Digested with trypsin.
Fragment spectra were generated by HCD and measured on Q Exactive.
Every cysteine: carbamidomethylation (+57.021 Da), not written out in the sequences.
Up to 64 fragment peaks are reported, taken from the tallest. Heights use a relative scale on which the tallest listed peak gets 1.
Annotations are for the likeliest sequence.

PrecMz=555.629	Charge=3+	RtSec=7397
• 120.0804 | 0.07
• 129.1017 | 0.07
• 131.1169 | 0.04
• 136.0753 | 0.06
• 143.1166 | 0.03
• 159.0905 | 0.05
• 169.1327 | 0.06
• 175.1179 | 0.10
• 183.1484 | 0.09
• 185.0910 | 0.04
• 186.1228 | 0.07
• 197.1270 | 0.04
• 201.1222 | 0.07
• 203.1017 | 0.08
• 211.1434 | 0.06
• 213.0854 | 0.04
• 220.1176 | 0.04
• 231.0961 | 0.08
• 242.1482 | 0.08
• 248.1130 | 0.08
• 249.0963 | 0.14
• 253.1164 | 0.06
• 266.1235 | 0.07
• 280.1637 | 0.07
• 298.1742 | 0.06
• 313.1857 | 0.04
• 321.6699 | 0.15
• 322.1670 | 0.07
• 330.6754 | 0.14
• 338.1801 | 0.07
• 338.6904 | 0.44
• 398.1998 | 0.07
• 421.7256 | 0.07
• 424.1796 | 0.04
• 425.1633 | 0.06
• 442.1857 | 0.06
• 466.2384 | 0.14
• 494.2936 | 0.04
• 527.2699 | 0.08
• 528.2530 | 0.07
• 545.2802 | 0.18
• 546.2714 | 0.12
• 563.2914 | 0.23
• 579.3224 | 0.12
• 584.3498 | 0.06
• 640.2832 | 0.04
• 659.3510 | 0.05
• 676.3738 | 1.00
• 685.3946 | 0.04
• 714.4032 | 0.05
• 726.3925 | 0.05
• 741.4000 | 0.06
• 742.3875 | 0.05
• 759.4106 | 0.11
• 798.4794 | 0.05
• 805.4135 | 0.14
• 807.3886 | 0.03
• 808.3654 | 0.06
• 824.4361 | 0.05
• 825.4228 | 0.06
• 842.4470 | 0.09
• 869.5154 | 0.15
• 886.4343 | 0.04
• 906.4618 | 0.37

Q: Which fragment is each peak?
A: imm Y (136.0753); int. PV-CO (169.1327); y1 (175.1179); int. PI-CO (183.1484); int. SP (185.0910); int. PV (197.1270); int. IS (201.1222); int. TE-CO (203.1017); int. PI (211.1434); int. TE-H2O (213.0854); int. TE (231.0961); int. LQ (242.1482); b2-H2O (248.1130); b2-NH3 (249.0963); b2 (266.1235); int. PIS-H2O (280.1637); int. PIS (298.1742); b6-H2O 2+ (321.6699); b6 2+ (330.6754); y2 (338.1801); y5 2+ (338.6904); b8-H2O 2+ (421.7256); y3 (466.2384); int. PISPV (494.2936); b5-H2O (545.2802); b5 (563.2914); y4 (579.3224); y5-NH3 (659.3510); y5 (676.3738); b7-H2O (741.4000); b7-NH3 (742.3875); b7 (759.4106); y6 (805.4135); b8-H2O (842.4470); y7 (906.4618)

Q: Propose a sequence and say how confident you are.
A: QHPISPVTEPLQYR
Conf.: very strong, 99%
Alternative assignments: -

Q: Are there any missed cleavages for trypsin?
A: Zero missed sites.

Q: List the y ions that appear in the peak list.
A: y1, y2, y3, y4, y5, y6 and y7.